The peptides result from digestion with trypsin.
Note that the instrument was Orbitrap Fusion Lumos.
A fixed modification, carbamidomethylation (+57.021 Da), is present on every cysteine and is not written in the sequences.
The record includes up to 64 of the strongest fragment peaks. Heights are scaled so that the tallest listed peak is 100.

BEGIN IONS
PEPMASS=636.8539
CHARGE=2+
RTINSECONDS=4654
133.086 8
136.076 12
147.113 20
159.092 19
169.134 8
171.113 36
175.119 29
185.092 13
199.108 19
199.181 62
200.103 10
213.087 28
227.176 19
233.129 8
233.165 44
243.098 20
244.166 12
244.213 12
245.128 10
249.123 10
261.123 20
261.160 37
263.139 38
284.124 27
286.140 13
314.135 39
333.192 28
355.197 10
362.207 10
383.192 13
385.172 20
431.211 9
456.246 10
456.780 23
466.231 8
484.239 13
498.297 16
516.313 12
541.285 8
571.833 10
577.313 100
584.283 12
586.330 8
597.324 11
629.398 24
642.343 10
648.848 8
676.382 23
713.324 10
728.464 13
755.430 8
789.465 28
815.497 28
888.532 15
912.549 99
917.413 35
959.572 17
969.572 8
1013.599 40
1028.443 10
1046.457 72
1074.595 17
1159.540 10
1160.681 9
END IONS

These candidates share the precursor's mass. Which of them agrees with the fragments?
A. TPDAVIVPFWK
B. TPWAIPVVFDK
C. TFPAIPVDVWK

A

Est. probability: 99%
Fragment ions: y1 147.113; imm W 159.092; a2 171.113; b2 199.108; PDA internal 284.124; a3 286.140; b3 314.135; y2 333.192; PDAV internal 383.192; b4 385.172; PFW internal 431.211; a5 456.246; b5-18 466.231; b5 484.239; y4 577.313; y10^2 586.330; b6 597.324; y5 676.382; y6 789.465; y7 888.532; y8 959.572; y9 1074.595
Probable second peptide in the scan: IFTPSVLEVIR [z=2] - y1 175.119; b2 261.160; b3 362.207; y4 516.313; y5 629.398; y6 728.464; y7 815.497; y8 912.549; y9 1013.599